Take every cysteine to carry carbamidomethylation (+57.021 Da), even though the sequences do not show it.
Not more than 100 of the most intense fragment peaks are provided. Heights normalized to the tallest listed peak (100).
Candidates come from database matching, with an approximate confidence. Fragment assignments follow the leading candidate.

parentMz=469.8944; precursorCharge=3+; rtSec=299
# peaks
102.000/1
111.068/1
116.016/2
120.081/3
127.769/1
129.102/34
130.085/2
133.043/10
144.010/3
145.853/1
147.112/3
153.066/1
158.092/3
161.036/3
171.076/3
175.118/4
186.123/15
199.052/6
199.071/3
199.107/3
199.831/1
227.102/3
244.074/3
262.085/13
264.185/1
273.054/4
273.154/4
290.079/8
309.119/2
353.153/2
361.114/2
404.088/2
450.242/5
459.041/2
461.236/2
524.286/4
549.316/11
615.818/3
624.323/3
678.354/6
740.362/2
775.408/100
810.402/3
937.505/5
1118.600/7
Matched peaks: 120.081 Imm-F; 133.043 a1; 158.092 y1-NH3; 175.118 y1; 186.123 int(GK); 199.107 int(PE-CO); 227.102 int(PE); 262.085 a2; 273.154 int(SGK); 290.079 b2; 361.114 b3; 450.242 y3; 524.286 y9²⁺; 549.316 y4; 615.818 y11-NH3²⁺; 624.323 y11²⁺; 678.354 y5; 775.408 y6; 1118.600 y10
Best match: CEASGKPEVQFR, probability 99%
Modified residues: only the fixed ones
Molecular formula: C59H94N18O20S
Theoretical neutral mass: 1406.6612 Da
Precursor error: +0.1 ppm
Explained intensity: 69%
Order not shown by the fragments: S4-K6, Q10-F11

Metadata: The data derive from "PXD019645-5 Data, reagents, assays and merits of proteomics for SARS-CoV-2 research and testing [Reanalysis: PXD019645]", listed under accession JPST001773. Enzymatic digestion was performed using trypsin. Analysis was carried out on Orbitrap Fusion Lumos.